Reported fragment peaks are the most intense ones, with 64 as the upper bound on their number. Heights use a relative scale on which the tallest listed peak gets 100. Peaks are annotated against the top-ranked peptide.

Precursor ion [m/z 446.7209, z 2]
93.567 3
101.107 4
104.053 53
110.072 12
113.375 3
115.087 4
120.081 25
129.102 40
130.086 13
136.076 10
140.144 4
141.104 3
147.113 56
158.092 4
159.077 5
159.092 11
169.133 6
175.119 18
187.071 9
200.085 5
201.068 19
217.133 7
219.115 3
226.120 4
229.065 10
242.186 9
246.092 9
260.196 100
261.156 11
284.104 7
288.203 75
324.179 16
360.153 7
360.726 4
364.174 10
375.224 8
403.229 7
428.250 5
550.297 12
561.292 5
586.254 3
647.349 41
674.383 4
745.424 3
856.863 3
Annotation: y2 = 288.203, Imm-M = 104.053, y5 = 647.349, Imm-F = 120.081, y1 = 175.119, y5²⁺ = 324.179, y4 = 550.297, b2-NH3 = 229.065, b2 = 246.092, int. PFD = 360.153, y3 = 403.229, y1-NH3 = 158.092
Top candidate: MNPFDIR (confidence 0.99)
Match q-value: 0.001
From protein: 2-C-methyl-D-erythritol 2,4-cyclodiphosphate synthase (ispF, Q1LLZ4)
Taxon: Cupriavidus metallidurans
Precursor neutral mass: 891.427 Da
Residues whose order the peaks leave open: M1-N2

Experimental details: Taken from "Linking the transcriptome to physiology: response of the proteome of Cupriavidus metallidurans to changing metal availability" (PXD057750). This sample is of Cupriavidus metallidurans CH34 origin. Cupriavidus metallidurans CH34 and its plasmid-free derivative AE104 were challenged with a toxic metal mix or starved of metals with EDTA and compared with untreated controls. Label-free bottom-up proteomics measured the proteome changes after 3 hours (1.5 cell duplications), in soluble and membrane fractions. Sample details: medium: Tris-buffered mineral salt medium with sodium gluconate. Digestion protease: trypsin. Fragmentation was carried out by HCD, with Orbitrap Exploris 480 as the instrument.